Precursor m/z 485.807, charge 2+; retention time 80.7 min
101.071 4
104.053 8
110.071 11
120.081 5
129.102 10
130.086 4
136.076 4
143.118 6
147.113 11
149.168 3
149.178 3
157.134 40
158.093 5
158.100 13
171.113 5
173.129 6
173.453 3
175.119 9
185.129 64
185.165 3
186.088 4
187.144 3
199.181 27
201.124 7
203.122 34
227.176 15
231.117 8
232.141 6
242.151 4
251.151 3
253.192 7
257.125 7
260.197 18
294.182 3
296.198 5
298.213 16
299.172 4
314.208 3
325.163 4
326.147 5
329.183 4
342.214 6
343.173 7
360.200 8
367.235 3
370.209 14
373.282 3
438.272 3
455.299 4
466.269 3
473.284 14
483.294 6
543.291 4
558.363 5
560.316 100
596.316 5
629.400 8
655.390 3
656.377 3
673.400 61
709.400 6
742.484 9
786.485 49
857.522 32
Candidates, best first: {"IALISLQGR": "99%"}
Mods: none
Formula: C43H79N13O12
Matched intensity: 66%
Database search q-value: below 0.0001
Protein match: Putative metallophosphoesterase (HMPREF0397_1878, D5RF93)
Protein's organism: Fusobacterium nucleatum
Order not fixed by the main ion series: none
Fragment ions: 560.32 is y5; 185.13 is b2; 673.40 is y6; 786.49 is y7; 157.13 is a2; 857.52 is y8; 199.18 is int(LI-CO); 298.21 is b3; 227.18 is int(LI); 473.28 is y4; 175.12 is y1; 360.20 is y3; 343.17 is y3-NH3; 201.12 is int(IS); 173.13 is int(IS-CO); 232.14 is y2; 296.20 is int(LIS-H2O); 158.09 is y1-NH3; 101.07 is imm Q; 299.17 is int(LQG); 543.29 is y5-NH3; 186.09 is int(QG); 329.18 is int(SLQ); 242.15 is int(LQ); 314.21 is int(LIS); 655.39 is y6-H2O; 656.38 is y6-NH3

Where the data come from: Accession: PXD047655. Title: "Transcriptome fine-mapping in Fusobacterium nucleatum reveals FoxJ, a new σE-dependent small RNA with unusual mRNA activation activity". Organism of origin: Fusobacterium nucleatum subsp. nucleatum ATCC 23726. Experimental condition: strain: ATCC 23726; material: cells; genome: NZ_CP028109.1. The enzyme used for digestion was trypsin. Spectra from Orbitrap Fusion, fragmentation method HCD.